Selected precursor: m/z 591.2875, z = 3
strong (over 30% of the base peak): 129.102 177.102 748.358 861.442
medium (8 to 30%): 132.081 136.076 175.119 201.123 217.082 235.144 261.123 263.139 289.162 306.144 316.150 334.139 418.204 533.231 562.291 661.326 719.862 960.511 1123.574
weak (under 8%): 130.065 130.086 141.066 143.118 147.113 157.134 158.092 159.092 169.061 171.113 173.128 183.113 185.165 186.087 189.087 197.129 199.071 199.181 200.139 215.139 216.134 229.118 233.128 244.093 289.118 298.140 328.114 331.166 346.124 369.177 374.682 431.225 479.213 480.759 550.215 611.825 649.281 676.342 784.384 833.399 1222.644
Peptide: (cam)-FESEVYVLSKDEGGR 80%
Peak identities: 175.119 (y1 +R); 289.162 (y3 +GG); 418.204 (y4 +E); 533.231 (y5 +D); 661.326 (y6 +K); 331.166 (y6 2+); 748.358 (y7 +S); 374.682 (y7 2+); 861.442 (y8 +L); 431.225 (y8 2+); 960.511 (y9 +V); 480.759 (y9 2+); 1123.574 (y10 +Y); 562.291 (y10 2+); 1222.644 (y11 +V); 611.825 (y11 2+); 676.342 (y12 2+ +E); 719.862 (y13 2+ +S); 784.384 (y14 2+ +E); 334.139 (b2 +(cam)-FE); 550.215 (b4 +SE); 649.281 (b5 +V); 158.092 (y1-NH3); 177.102 (a1); 306.144 (a2); 173.128 (internal LS-CO); 183.113 (internal LS-H2O); 189.087 (internal ES-CO); 199.071 (internal ES-H2O); 201.123 (internal LS); 216.134 (internal SK); 217.082 (internal ES); 229.118 (internal EV); 235.144 (internal VY-CO); 244.093 (internal EGG); 263.139 (internal VY); 298.140 (internal SEV-H2O); 316.150 (internal SEV); 328.114 (internal ESE-H2O); 346.124 (internal ESE); 479.213 (internal SEVY); 136.076 (immonium Y)

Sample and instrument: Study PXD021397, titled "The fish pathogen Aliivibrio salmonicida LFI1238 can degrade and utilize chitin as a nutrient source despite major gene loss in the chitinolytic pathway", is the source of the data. This sample is of Aliivibrio salmonicida LFI1238 origin. Sample conditions: strain: LFI1238; medium: minimal medium with 1% beta-chitin as sole carbon source; time: mid-exponential phase. For digestion, trypsin was used. MS2 spectra: HCD, acquired on Q Exactive.